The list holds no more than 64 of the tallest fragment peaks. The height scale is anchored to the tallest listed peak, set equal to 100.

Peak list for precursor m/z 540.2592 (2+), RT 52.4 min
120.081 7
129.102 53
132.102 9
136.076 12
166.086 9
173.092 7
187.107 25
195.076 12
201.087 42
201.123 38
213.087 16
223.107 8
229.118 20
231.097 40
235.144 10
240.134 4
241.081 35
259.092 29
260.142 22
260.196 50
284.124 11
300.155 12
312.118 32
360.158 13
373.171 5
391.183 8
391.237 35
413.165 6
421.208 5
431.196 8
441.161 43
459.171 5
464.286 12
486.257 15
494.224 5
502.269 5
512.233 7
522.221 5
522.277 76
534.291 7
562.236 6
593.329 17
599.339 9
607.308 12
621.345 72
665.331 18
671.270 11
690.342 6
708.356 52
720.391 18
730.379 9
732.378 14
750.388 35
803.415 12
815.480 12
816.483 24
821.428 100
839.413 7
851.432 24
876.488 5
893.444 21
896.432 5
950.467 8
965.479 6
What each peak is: 132.102 (y1 +L), 260.196 (y2 +K), 391.237 (y3 +M), 522.277 (y4 +M), 621.345 (y5 +V), 750.388 (y6 +E), 821.428 (y7 +A), 950.467 (y8 +E), 259.092 (b2 +EE), 459.171 (b4 +AE), 732.378 (y6-H2O), 803.415 (y7-H2O), 241.081 (b2-H2O), 312.118 (b3-H2O), 441.161 (b4-H2O), 671.270 (b6-H2O), 231.097 (a2), 173.092 (internal EA-CO), 201.087 (internal EA), 201.123 (internal EV-CO), 229.118 (internal EV), 260.142 (internal MK), 300.155 (internal AEV), 360.158 (internal EVM), 391.183 (internal MMK), 431.196 (internal AEVM)
Proposed peptide: EEAEVMMKL, high, 99%
Modifications: none
Formula: C45H78N10O16S2
Precursor mass error: -0.0 ppm
Share of listed intensity explained: 61%
Protein match: Tyrosine-protein kinase ITK/TSK (ITK, Q08881)
Protein's organism: Homo sapiens
Residues the ladder does not order: none

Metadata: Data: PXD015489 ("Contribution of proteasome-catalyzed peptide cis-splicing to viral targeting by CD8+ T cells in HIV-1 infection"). The origin of the sample is Homo sapiens. Sample conditions: strain: C8166; material: T cell line cells; treatment: uninfected; extract: HLA class I-bound peptides (W6/32 immunoprecipitation). Note that the peptides were measured with no protease digestion. The measurements were made on Orbitrap Fusion Lumos.